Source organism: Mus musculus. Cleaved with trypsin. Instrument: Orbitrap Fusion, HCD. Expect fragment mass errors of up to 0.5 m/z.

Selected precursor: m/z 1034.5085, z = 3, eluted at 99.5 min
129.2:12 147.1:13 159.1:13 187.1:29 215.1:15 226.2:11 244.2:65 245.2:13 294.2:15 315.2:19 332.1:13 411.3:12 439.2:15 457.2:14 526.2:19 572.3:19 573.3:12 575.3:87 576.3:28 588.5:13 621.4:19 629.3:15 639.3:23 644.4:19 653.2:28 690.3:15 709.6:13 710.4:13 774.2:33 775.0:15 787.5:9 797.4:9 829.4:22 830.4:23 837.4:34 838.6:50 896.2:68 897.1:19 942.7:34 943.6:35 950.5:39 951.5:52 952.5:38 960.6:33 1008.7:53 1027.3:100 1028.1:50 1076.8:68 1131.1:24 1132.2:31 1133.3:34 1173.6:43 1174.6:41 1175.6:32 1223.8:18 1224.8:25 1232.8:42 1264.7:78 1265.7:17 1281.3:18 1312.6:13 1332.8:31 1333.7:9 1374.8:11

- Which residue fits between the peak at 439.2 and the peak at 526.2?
  The residue mass of serine (S) is 87.0, which matches the gap of 87.0.

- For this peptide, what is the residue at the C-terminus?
  Lysine, K.

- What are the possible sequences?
  SVDHSIPRSPVELEEDFDVIFDPYAPK
Conf.: 99%

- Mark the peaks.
  m/z 147.1: y1
m/z 244.2: y2
m/z 315.2: y3
m/z 575.3: y5
m/z 690.3: y6
m/z 837.4: y7
m/z 950.5: y8
m/z 187.1: b2
m/z 439.2: b4
m/z 526.2: b5
m/z 639.3: b6
m/z 588.5: b11 2+
m/z 653.2: b12 2+
m/z 709.6: b13 2+
m/z 774.2: b14 2+
m/z 838.6: b15 2+
m/z 896.2: b16 2+
m/z 1027.3: b18 2+
m/z 1076.8: b19 2+
m/z 1133.3: b20 2+
m/z 1312.6: b23 2+
m/z 129.2: y1-H2O
m/z 226.2: y2-H2O
m/z 621.4: b6-H2O
m/z 829.4: b15-H2O 2+
m/z 960.6: b17-H2O 2+
m/z 159.1: a2
m/z 951.5: a9
m/z 576.3: y5 isotope

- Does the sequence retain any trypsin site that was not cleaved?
  Missed cleavage count: 1; located after R8.